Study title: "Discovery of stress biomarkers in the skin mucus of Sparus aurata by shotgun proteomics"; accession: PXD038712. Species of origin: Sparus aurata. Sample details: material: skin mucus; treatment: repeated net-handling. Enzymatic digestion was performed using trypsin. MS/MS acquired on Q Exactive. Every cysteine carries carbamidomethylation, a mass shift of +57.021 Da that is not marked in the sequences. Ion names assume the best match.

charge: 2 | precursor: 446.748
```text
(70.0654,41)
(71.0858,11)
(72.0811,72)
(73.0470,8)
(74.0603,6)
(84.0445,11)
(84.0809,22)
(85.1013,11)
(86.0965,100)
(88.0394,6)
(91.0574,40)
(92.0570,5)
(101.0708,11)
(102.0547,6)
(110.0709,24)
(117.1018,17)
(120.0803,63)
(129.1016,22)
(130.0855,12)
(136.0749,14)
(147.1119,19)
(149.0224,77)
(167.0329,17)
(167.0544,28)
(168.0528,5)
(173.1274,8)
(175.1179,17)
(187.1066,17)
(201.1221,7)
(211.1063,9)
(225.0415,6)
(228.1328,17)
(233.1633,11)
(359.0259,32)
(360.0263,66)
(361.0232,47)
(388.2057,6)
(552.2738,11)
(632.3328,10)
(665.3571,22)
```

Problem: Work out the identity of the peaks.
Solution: 175.1179 y1, 552.2738 y4, 665.3571 y5, 228.1328 b2, 388.2057 y6-H2O++, 211.1063 b2-NH3, 72.0811 immonium V, 74.0603 immonium T, 84.0445 immonium E-H2O, 86.0965 immonium L/I, 101.0708 immonium Q, 102.0547 immonium E, 120.0803 immonium F

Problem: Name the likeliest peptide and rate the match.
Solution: VQITFER, probability 85%

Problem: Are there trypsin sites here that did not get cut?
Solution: Missed cleavages: none.

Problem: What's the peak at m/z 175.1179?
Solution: m/z 175.1179 represents y1, namely the last residue (R), charge 1+.

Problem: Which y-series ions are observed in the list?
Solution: y1, y4 and y5.